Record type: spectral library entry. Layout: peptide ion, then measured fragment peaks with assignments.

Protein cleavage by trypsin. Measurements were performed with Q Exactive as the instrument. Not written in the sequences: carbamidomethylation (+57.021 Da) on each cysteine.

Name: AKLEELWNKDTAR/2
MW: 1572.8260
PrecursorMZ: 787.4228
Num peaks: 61
105.002 2
112.088 2 imm(R-NH3)
115.087 2
115.141 1
124.822 1
129.103 100
136.076 2
137.026 2
145.802 1
147.113 3
149.924 1
155.118 2
159.092 9 imm(W)
175.119 19 y1
183.113 3 b2-NH3
187.144 9
195.113 2
197.166 2
200.140 24 b2
200.510 2
215.140 12 internal-LE-CO
223.146 2
224.176 3
226.119 3
241.154 2
243.134 16 internal-LE
246.156 4 y2
252.171 2
259.092 4 internal-EE
264.110 2
270.182 12
272.161 9
284.161 2
295.213 16 b3-H2O
311.172 2
313.225 15 b3
347.205 41 y3
353.226 2
372.177 15 internal-LEE
399.225 4
442.268 2 b4
442.541 2
442.593 2
462.232 10 y4
558.274 3 y9-NH3(2+)
571.310 2 b5
590.327 9 y5
631.309 2 y10(2+)
688.351 4
704.370 25 y6
873.417 3 y7-NH3
890.448 53 y7
969.406 2
1003.533 40 y8
1114.547 3
1132.579 24 y9
1202.616 3
1261.616 44 y10
1374.708 35 y11
1376.671 3
1574.813 7
Probability correct: 0.99

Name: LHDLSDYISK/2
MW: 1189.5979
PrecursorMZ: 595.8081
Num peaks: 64
101.107 3 imm(K)
110.072 100 imm(H)
120.081 2
129.103 41 y1-H2O
130.087 28 y1-NH3
136.076 40 imm(Y)
138.067 5
147.113 28 y1
166.061 50
171.113 4
173.129 15 internal-LS-CO
178.135 25
181.109 4
190.135 4
198.124 2
201.124 23 internal-LS
206.130 2
216.135 18 y2-H2O
217.119 2 y2-NH3
223.156 29 a2
229.119 15 internal-DL
234.124 40
234.145 62 y2
248.162 2
251.103 4 internal-DY-CO
251.151 85 b2
253.094 33 internal-HD
277.155 2 internal-YI
279.098 4 internal-DY
298.140 4 internal-DLS-H2O
316.150 9 internal-DLS
347.160 2
347.229 11 y3
348.167 13 b3-H2O
366.130 13 internal-SDY
366.178 35 b3
392.181 2 internal-DYI
394.175 3
413.168 6
431.179 20 internal-DLSD
434.192 5
451.218 5
453.212 2 internal-HDLS
479.208 9
481.156 2
497.313 7
510.292 11 y4
530.259 2 y9-H2O(2+)
548.293 2
550.225 6
566.239 10
568.237 22
576.224 3
663.311 4 b6-H2O
681.321 19 b6
703.303 9
712.349 6 y6
731.303 29
816.387 10 a7
825.431 9 y7
844.386 23 b7
877.416 6
940.466 27 y8
1077.528 32 y9
Probability correct: 0.99